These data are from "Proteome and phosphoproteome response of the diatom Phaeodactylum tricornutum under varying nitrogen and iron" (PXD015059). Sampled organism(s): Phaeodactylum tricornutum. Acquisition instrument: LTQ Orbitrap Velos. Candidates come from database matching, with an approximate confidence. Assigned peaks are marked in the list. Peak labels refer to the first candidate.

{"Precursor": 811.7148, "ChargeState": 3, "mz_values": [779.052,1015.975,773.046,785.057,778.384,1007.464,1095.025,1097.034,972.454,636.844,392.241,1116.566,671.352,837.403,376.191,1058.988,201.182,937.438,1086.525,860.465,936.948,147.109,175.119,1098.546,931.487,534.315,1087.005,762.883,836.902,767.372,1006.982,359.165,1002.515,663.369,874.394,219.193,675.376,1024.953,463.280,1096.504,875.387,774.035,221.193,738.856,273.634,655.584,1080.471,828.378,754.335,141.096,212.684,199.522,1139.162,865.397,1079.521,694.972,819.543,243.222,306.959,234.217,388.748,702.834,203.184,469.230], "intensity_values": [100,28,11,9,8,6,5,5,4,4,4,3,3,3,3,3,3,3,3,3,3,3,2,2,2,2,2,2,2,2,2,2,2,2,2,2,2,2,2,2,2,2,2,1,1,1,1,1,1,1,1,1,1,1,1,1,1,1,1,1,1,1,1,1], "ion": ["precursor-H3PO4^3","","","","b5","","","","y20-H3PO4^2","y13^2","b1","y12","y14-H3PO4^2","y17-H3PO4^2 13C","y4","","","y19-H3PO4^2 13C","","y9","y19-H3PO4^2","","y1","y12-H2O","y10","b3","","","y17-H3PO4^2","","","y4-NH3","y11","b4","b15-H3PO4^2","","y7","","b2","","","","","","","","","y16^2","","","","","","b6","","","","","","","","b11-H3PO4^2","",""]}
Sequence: (itraq8)-SAAEDSES(ph)RNAAGQSLVSGGR
How sure: very likely
Competing matches: (itraq8)-SAAEDS(ph)ESRNAAGQSLVSGGR - long shot
The site of the modification is ambiguous.
Mods: an iTRAQ 8-plex tag on the N-terminus and phosphorylation on S8 | Formula: C86[13C]7H158N32[15N]O41P | Intensity explained: 59%